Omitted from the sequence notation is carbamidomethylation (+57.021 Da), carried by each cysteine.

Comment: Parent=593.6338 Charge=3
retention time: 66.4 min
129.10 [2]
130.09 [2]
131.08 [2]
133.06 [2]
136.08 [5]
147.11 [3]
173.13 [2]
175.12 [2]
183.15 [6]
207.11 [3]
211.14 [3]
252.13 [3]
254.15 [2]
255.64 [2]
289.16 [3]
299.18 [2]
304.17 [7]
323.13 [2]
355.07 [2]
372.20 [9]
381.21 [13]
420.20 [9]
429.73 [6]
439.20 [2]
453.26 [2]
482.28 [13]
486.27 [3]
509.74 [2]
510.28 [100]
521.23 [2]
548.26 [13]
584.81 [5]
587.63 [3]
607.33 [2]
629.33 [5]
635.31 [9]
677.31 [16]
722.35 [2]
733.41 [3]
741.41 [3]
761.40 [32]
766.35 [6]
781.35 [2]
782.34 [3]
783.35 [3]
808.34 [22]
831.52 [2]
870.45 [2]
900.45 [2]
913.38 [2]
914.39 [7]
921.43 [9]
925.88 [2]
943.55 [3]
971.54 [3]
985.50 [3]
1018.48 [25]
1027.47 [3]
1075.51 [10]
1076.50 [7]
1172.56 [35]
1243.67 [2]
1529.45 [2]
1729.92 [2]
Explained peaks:
y1 +K 147.11
y7 921.43
b7 761.40
b7^2 381.21
b8^2 +P 429.73
b9 +C 1018.48
b9^2 509.74
y1-H2O 129.10
y1-NH3 130.09
b7-H2O^2 372.20
parent-H2O^3 587.63
Suggested sequence: NKGNTFVPCEEKDLK (possible)
Observed mass: 1777.880 Da

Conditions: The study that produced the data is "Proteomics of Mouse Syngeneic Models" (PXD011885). Taxonomy: Mus musculus. Sample conditions: strain: RENCA; tumor type: renal cancer; extract: membrane-enriched fraction. Proteins were subjected to digestion with trypsin. For these measurements the instrument was Q Exactive and fragmentation was done by HCD.